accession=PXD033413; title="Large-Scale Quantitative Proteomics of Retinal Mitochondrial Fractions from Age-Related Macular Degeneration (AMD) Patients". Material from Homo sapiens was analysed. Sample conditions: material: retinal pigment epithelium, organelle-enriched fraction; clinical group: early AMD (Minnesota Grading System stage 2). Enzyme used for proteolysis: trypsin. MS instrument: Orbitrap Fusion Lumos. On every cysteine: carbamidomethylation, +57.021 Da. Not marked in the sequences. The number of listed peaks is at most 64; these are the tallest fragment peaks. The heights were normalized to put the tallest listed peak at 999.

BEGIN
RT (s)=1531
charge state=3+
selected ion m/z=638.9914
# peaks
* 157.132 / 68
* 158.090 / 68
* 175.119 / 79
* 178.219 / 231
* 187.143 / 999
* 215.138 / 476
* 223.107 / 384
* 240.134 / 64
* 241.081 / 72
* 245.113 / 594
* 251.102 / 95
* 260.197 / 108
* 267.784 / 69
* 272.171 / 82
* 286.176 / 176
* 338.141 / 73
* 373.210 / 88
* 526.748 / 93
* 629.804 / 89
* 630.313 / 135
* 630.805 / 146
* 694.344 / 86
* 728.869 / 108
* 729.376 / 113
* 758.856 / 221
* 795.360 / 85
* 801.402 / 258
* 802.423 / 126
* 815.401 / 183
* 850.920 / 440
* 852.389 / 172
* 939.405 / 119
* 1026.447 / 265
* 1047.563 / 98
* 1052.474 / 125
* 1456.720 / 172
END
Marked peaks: 245.11 is y2 +PE, 373.21 is y3 +K, 694.34 is y11++, 758.86 is y12++ +E, 815.40 is y13++ +L, 850.92 is y14++ +A, 215.14 is b2 +TL, 286.18 is b3 +A, 187.14 is a2
Match: TLALEEEQKQDKEKPE
Chance of being right: 0.90
Modifications: none
Precursor error: -3.0 ppm
Share of listed intensity explained: 48%
Cleavages seen: 6 of 15
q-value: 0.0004
Species: Homo sapiens